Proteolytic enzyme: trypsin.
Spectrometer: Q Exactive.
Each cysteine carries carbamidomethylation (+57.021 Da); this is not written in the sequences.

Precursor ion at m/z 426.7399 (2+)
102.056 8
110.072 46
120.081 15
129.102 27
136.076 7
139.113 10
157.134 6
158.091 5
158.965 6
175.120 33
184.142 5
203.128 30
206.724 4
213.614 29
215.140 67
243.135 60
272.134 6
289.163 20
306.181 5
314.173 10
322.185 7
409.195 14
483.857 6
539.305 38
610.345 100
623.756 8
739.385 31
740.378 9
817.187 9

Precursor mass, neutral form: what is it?
Taking the proton mass 1.00728 off the m/z and then multiplying by 2 gives 851.465 Da.

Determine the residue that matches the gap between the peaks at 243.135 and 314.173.
The observed gap, 71.038, agrees with the residue mass of alanine (A), 71.037.

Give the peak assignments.
immonium E: 102.06
immonium H: 110.07
y1-NH3: 158.09
y1: 175.12
a2: 215.14
b2: 243.14
y2-NH3: 272.13
y2: 289.16
b3: 314.17
y3-NH3: 409.20
y4: 539.31
y5: 610.35
y6: 739.39

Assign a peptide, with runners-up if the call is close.
LEAIHNR, 0.98

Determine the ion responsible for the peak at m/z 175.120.
The identity of the m/z 175.120 peak is y1: the last residue (R), charge 1+.

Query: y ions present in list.
y1, y2, y4, y5 and y6.